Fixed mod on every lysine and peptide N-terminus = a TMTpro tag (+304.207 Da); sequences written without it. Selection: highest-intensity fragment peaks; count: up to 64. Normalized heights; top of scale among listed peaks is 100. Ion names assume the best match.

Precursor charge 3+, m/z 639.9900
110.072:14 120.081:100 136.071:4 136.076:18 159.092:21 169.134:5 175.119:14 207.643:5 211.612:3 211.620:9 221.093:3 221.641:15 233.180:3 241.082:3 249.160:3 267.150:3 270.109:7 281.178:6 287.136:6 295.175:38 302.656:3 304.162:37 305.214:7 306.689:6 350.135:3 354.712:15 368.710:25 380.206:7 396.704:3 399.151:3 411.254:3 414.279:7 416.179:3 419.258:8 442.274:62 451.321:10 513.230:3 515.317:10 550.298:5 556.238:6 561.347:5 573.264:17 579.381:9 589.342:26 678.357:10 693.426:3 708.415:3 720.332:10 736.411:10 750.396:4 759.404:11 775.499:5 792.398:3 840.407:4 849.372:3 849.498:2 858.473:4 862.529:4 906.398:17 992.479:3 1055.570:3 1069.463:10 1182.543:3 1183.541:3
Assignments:
ion	m/z
Imm-H	110.072
Imm-F	120.081
Imm-Y	136.076
y1	175.119
int(YG)	221.093
b1++	221.641
int(PGD)	270.109
y5++	287.136
b2++	295.175
y2	304.162
tag ion	305.214
int(YGE)	350.135
b3++	368.710
int(PGDE)	399.151
a1	414.279
b1	442.274
y5-NH3	556.238
a2	561.347
y5	573.264
b2	589.342
a3	708.415
y6	720.332
b3	736.411
y7	849.372
b4	849.498
y8	906.398
y9	1069.463
y10	1182.543
y10 13C	1183.541
First choice: HFFLYGEFPGDER
Assignment confidence: 99%
Matched intensity: 70%
Backbone bonds with an ion: 10 of 12
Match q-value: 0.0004
Protein match: DNA repair protein XRCC1 (Xrcc1, Q60596)
Location: 545-557
Species: Mus musculus

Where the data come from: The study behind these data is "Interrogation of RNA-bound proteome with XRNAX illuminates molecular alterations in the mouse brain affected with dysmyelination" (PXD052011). Sample: Mus musculus. Recorded for this sample: material: whole brain. Digestion of the proteins employed trypsin. These are HCD spectra acquired on Q Exactive HF-X.